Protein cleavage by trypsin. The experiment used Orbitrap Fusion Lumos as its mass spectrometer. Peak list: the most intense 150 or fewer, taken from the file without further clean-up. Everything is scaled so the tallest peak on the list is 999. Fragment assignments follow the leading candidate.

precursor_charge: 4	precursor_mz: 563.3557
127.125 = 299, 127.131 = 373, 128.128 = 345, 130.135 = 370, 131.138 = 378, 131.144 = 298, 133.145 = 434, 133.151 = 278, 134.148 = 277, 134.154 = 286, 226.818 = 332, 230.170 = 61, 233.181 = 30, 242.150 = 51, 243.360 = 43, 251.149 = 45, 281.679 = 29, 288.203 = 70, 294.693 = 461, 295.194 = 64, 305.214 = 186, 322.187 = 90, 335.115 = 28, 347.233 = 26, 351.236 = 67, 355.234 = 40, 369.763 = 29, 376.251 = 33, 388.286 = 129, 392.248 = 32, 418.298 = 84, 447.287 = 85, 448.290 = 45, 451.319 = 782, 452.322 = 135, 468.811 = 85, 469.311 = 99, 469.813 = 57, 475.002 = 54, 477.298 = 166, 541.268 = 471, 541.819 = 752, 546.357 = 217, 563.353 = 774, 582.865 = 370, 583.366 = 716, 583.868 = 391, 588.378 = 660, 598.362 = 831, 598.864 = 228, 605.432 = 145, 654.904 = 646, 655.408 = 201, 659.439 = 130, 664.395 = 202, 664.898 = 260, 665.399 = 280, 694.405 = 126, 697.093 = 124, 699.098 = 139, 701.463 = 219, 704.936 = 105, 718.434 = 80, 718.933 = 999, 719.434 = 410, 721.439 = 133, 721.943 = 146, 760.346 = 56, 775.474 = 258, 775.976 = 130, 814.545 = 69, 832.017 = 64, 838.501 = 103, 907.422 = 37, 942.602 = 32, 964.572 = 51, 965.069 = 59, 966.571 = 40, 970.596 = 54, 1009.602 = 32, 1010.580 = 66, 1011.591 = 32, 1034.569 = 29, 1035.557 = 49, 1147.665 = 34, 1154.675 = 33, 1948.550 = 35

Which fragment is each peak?
127.125 [reporter ion], 127.131 [reporter ion], 128.128 [reporter ion], 130.135 [reporter ion], 131.138 [reporter ion], 131.144 [reporter ion], 133.145 [reporter ion], 133.151 [reporter ion], 134.148 [reporter ion], 134.154 [reporter ion], 242.150 [internal IQ], 251.149 [internal LH], 294.693 [y2++], 295.194 [y2++ isotope], 305.214 [cleaved tag], 351.236 [y3++], 355.234 [internal IIQ], 392.248 [b1], 451.319 [y1], 452.322 [y1 isotope], 477.298 [b3++], 541.819 [b4++], 563.353 [parent++++], 588.378 [y2], 598.362 [b5++], 598.864 [b5++ isotope], 654.904 [b6++], 655.408 [b6++ isotope], 701.463 [y3], 718.933 [b7++], 719.434 [b7++ isotope], 775.474 [b8++], 775.976 [b8++ isotope], 814.545 [y4], 832.017 [b9++], 942.602 [y5]

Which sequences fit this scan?
(+304.21)-SEK(+304.21)EIIQILHK(+304.21) 99%

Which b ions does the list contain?
b1, b3, b4, b5, b6, b7, b8 and b9.